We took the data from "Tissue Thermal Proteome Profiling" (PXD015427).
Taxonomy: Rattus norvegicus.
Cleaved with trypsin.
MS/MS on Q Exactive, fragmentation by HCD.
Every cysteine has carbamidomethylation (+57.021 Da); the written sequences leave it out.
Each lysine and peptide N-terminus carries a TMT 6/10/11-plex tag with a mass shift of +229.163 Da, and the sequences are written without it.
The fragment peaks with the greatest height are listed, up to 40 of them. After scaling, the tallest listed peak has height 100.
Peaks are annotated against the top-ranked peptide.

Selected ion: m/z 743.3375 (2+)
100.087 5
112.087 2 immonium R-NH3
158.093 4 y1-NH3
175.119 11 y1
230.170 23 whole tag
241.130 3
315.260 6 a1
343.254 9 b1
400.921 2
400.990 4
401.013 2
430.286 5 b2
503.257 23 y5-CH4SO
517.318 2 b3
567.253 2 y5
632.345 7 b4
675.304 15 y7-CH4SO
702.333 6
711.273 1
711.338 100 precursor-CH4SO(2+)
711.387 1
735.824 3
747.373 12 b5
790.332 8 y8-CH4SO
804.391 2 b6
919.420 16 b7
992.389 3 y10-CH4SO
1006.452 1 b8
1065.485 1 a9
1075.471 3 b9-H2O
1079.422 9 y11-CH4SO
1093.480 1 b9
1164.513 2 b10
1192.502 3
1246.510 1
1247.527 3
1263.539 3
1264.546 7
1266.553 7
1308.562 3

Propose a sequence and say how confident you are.
LSSDDGDSSAM[Oxidation]R
Confidence: 99%

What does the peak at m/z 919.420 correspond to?
m/z 919.420 is b7: the first 7 residues (LSSDDGD), charge 1+.

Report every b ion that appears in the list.
b1, b2, b3, b4, b5, b6, b7, b8, b9 and b10.